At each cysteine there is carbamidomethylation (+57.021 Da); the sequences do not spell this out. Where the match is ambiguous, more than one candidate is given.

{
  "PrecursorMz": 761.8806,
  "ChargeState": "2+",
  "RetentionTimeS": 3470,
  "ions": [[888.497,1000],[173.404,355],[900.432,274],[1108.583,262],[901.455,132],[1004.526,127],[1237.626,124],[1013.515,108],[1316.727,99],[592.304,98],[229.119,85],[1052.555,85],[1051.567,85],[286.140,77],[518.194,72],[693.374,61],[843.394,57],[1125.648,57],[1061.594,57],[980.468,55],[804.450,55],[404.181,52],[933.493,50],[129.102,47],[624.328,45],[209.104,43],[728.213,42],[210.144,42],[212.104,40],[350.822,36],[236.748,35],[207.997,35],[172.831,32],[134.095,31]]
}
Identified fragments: {"y8": 888.497, "y9": 1051.567, "y10": 1108.583, "y11": 1237.626, "b3": 286.140, "VE internal": 229.119}
First choice: ADVEGYPDVAALFR (highly likely)
PTMs: none
Formula: C69H103N17O22
Calculated monoisotopic mass: 1521.7464 Da
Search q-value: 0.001
From protein: Rubrerythrin-1 (rbr1, A0A0D8FWX3)
Organism: Ferrimicrobium acidiphilum
Measured neutral mass: 1521.747 Da

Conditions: The sample comes from Ferrimicrobium acidiphilum DSM 19497. The sample: strain: DSM 19497; material: cells. Proteins were cut into peptides with trypsin. Instrument used: Orbitrap Fusion. Fragmentation used: HCD.